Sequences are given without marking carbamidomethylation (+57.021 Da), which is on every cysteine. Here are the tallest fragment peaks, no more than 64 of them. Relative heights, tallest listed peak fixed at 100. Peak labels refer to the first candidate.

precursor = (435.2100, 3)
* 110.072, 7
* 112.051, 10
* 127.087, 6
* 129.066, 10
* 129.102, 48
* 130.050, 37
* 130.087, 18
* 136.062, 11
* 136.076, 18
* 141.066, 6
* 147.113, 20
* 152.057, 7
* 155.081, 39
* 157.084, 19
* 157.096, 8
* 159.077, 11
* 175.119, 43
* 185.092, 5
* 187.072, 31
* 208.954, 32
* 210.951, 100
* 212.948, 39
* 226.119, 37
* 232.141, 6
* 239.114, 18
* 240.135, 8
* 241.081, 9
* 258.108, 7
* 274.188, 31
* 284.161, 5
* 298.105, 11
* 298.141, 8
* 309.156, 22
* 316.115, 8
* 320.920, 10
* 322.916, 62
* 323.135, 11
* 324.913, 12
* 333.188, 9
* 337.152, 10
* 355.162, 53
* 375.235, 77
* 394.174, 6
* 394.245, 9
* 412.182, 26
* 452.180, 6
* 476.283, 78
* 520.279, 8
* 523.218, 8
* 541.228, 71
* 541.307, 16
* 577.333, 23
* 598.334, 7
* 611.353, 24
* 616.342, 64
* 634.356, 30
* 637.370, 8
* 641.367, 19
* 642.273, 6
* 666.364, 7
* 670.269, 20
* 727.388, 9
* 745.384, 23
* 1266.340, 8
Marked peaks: 175.119 (y(1) +R), 274.188 (y(2) +V), 375.235 (y(3) +T), 476.283 (y(4) +T), 577.333 (y(5) +T), 634.356 (y(6) +G), 155.081 (b(2) +PG), 226.119 (b(3) +A), 355.162 (b(4) +E), 412.182 (b(5) +G), 541.228 (b(6) +E), 670.269 (b(7) +E), 616.342 (y(6)-H2O), 745.384 (y(7)-H2O), 337.152 (b(4)-H2O), 394.174 (b(5)-H2O), 523.218 (b(6)-H2O), 127.087 (a(2)), 642.273 (a(7)), 129.066 (int GA), 141.066 (int GT-H2O), 159.077 (int GT), 187.072 (int EG), 258.108 (int GAE), 298.105 (int EGE-H2O), 316.115 (int EGE)
Top hit: PGAEGEEGTTTVR [0.99]
Calculated monoisotopic mass: 1302.6052 Da
Source protein: 7SK snRNA methylphosphate capping enzyme (MEPCE, Q7L2J0)
Location: 506-518
Protein's organism: Homo sapiens
Measured neutral mass: 1302.608 Da
Residues whose order the peaks leave open: P1-G2

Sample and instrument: The analysed material came from Homo sapiens. The spectra were recorded with HCD fragmentation.